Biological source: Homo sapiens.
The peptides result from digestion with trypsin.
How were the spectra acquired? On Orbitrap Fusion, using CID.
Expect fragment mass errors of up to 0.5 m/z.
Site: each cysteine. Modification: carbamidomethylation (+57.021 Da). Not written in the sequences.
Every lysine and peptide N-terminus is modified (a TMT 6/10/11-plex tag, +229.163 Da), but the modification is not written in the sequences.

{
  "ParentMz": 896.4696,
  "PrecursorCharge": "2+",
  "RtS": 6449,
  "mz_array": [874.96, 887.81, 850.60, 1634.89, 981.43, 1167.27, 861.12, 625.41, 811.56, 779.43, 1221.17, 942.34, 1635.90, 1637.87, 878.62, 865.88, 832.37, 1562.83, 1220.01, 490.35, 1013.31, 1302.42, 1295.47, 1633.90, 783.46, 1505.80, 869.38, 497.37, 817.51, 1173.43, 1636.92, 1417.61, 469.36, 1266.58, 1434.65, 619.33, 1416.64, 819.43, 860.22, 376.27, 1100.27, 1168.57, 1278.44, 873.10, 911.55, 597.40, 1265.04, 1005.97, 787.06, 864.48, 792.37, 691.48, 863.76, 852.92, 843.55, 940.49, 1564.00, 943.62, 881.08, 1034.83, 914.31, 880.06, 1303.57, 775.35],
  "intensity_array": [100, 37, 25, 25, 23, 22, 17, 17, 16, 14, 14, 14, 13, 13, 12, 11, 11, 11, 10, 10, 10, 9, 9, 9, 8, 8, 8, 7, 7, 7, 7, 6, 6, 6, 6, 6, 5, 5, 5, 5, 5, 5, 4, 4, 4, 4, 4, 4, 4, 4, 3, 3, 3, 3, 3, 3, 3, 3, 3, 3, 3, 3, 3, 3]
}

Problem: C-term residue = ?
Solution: K, lysine.

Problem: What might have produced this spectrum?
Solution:
1) GPIQWMACENK | 0.99

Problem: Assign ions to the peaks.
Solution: 376.27 y1, 469.36 a3, 490.35 y2, 497.37 b3, 597.40 a4, 619.33 y3, 625.41 b4, 779.43 y4, 783.46 a5, 811.56 b5, 832.37 y5-H2O, 850.60 y5, 887.81 precursor-H2O++, 942.34 b6, 981.43 y6, 1013.31 b7, 1167.27 y7, 1173.43 b8, 1278.44 y8-NH3, 1295.47 y8, 1302.42 b9, 1303.57 b9 isotope, 1416.64 b10, 1505.80 y10

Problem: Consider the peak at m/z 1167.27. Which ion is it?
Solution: Assignment for m/z 1167.27: y7, i.e. the last 7 residues (WMACENK), charge 1+.

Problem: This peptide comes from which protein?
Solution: Voltage-dependent calcium channel subunit alpha-2/delta-1 (CACNA2D1, P54289), residues 397 to 407.

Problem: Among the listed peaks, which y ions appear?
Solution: y1, y2, y3, y4, y5, y6, y7, y8 and y10.

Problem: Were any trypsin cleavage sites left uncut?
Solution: Count: 0.